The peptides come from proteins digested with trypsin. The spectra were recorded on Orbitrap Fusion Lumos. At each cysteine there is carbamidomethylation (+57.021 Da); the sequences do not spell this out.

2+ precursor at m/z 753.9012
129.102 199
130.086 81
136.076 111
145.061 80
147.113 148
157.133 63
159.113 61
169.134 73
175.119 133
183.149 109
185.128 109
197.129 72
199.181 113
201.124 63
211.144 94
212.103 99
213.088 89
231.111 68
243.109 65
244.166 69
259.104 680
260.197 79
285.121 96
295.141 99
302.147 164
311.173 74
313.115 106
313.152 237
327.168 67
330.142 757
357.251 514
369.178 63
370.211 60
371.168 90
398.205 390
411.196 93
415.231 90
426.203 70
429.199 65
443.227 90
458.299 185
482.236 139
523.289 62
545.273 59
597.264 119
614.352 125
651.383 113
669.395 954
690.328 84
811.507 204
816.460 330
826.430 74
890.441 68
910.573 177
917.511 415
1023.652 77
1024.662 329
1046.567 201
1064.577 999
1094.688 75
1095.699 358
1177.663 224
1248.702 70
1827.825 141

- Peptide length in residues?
  The peptide has 14 residues.

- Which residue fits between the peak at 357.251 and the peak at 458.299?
  The step is 101.048; threonine (T) has residue mass 101.048 and matches it.

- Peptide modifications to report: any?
  No reportable modification.

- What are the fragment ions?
  147.113 (y1 +K), 260.197 (y2 +I), 357.251 (y3 +P), 458.299 (y4 +T), 669.395 (y6 +PN), 816.460 (y7 +F), 917.511 (y8 +T), 1064.577 (y9 +F), 1177.663 (y10 +I), 1248.702 (y11 +A), 145.061 (b2 +SG), 259.104 (b3 +N), 330.142 (b4 +A), 443.227 (b5 +I), 129.102 (y1-H2O), 130.086 (y1-NH3), 651.383 (y6-H2O), 1046.567 (y9-H2O), 313.115 (b4-NH3), 426.203 (b5-NH3), 231.111 (a3), 302.147 (a4), 415.231 (a5), 157.133 (int(AI-CO)), 183.149 (int(PI-CO)), 185.128 (int(AI)), 211.144 (int(PI)), 212.103 (int(PN)), 243.109 (int(GNA)), 295.141 (int(PNT-H2O)), 313.152 (int(PNT)), 523.289 (int(PNTPI))

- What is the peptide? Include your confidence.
  SGNAIFTFPNTPIK (very high, 99%)
Likely co-fragmented peptide: SSVHAIVPLLLAER, charge 2, m/z 752.95; its peaks: 175.119 (y1), 411.196 (b4), 482.236 (b5), 811.507 (y7), 910.573 (y8), 1023.652 (y9), 1094.688 (y10)